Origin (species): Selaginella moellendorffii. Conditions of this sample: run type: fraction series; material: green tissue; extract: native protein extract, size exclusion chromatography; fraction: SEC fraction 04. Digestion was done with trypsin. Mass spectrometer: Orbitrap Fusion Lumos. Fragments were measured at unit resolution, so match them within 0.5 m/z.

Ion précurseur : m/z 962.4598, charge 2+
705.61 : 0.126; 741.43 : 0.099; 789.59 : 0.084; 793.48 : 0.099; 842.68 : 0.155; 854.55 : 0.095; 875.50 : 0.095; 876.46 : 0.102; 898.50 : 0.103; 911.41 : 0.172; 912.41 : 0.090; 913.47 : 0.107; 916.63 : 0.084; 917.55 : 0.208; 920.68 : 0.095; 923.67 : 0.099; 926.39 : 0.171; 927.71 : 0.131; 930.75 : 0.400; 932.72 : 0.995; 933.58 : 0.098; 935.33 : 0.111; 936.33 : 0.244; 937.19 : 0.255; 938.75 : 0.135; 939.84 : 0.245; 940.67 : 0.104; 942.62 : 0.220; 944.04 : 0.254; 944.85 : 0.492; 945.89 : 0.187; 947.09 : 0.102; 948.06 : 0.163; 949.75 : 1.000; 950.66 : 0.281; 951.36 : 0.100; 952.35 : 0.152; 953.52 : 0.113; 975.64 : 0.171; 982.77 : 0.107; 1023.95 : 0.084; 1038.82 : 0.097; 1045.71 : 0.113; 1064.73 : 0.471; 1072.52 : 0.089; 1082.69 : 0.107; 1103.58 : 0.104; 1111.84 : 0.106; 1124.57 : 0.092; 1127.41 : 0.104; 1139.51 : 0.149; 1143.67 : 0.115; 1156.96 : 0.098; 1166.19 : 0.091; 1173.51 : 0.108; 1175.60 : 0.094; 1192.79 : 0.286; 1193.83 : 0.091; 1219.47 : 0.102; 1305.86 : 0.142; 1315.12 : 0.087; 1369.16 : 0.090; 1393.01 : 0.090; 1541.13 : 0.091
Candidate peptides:
- TPSVM(ox)SLQDPFTNESVR: 99%
Molecular formula: C81H130N22O30S | Calculated mass: 1922.9044 Da | Precursor mass error: +0.3 ppm | Matched intensity: 25% | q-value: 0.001 | Organism: Selaginella moellendorffii | Order taken from the database: T1-M5, P10-F11, T12-R17
Fragment assignments: y(6) = 705.61; y(8) = 949.75; y(9) = 1064.73; y(10) = 1192.79; y(11) = 1305.86; y(12) = 1393.01; b(9) = 975.64; b(8)-H2O = 842.68; y(8) M+1 = 950.66; y(10) M+1 = 1193.83